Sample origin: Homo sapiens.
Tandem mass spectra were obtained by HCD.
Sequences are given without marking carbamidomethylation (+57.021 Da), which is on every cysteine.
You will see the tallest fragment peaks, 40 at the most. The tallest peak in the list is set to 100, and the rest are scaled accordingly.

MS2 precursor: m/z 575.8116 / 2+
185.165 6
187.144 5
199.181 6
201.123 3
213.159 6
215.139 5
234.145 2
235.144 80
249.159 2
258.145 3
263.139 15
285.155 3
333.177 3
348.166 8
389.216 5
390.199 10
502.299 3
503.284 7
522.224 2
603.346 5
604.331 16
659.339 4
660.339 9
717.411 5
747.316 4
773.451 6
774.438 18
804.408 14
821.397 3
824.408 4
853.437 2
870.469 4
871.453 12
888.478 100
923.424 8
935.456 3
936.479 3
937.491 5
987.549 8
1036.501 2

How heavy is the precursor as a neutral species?
Mass (neutral) 1149.609 Da, computed as (m/z − 1.00728) × 2.

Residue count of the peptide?
11 amino acid residues.

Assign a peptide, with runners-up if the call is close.
  YVNGLTLGGQ(deam)K - 0.99

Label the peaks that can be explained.
| m/z | ion |
|---|---|
| 888.478 | y9 |
| 235.144 | a2 |
| 774.438 | y8 |
| 604.331 | y6 |
| 263.139 | b2 |
| 871.453 | y9-NH3 |
| 390.199 | y4 |
| 987.549 | y10 |
| 503.284 | y5 |
| 717.411 | y7 |
| 187.144 | int. LT-CO |
| 215.139 | int. LT |
| 870.469 | y9-H2O |
| 258.145 | y2-H2O |
| 285.155 | int. NGL |
| 333.177 | y3 |

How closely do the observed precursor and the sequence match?
Error in ppm: +4.9 (calculated m/z 575.8088).

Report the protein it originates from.
Profilin-1 (PFN1, P07737), residues 60 to 70.

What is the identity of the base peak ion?
Ion: y9. m/z: 888.478. Corresponds to the last 9 residues (NGLTLGGQK), charge 1+.